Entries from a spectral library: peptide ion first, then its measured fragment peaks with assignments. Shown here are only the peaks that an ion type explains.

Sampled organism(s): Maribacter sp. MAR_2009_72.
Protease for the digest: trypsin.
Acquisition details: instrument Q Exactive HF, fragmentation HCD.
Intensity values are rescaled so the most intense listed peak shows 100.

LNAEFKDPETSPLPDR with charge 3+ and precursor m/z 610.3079
175.119	19	y(1)
200.140	14	a(2)
228.133	34	b(2)
299.171	23	b(3)
352.197	100	b(6) 2+
387.198	36	y(3)
393.213	13	y(7) 2+
597.332	58	y(5)
684.364	22	y(6)
785.416	49	y(7)
1011.508	27	y(9)
1126.528	17	y(10)
Probability: 0.99